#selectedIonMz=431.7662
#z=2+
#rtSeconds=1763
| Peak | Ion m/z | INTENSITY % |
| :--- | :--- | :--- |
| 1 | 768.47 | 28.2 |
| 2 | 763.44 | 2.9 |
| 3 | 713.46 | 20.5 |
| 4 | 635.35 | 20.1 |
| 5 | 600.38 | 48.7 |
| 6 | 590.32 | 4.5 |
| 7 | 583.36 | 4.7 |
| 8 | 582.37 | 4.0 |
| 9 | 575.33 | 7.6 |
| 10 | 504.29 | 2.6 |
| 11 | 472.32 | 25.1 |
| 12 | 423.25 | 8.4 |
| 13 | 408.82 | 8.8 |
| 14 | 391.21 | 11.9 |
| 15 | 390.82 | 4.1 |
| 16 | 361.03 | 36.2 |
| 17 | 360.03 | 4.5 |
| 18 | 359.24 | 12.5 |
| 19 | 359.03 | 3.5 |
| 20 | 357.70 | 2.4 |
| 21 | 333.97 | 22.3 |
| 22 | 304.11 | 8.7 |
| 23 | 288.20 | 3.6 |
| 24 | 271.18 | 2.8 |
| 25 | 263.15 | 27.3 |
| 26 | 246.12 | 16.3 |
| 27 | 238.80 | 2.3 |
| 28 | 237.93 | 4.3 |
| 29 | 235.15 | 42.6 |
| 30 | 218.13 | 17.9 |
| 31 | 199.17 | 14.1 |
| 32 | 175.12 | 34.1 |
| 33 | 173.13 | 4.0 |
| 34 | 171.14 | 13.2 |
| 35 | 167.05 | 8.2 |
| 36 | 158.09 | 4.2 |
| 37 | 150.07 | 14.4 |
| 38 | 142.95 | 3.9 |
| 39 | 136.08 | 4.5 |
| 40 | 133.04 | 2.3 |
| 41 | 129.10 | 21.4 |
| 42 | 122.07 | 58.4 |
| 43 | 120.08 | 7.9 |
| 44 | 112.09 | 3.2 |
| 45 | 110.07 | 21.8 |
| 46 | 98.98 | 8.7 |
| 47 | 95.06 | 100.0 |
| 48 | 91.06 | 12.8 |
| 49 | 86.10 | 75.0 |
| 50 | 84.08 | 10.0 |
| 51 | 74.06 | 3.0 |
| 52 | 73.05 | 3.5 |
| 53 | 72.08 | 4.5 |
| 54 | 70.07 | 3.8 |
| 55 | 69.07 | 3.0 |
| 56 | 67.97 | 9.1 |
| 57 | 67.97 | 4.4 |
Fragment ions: 175.12 y1; 288.20 y2; 359.24 y3; 472.32 y4; 391.21 b3; 504.29 b4; 575.33 b5; 158.09 y1-NH3; 271.18 y2-NH3; 423.25 parent-NH3++; 86.10 L/I immonium; 110.07 H immonium; 112.09 R-NH3 immonium
Candidate: (+26.02)-HNILALR
Assignment confidence: highly likely
Mods: an acetaldehyde adduct on the N-terminus | Share of listed intensity explained: 25% | Bonds covered: 4 of 6 | Species: Saccharomyces cerevisiae | Observed mass: 861.518 Da | Order taken from the database: H1-I3

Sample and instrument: The sample under study is from Saccharomyces cerevisiae. Sample conditions: strain: BY4741; material: cells; genotype: NAT3-protein A tagged; treatment: bait Nat3p (NatB); extract: IgG affinity purification of translating ribosomes (sel-TRAP). Protein cleavage by trypsin. Run on Q Exactive, fragmented with HCD.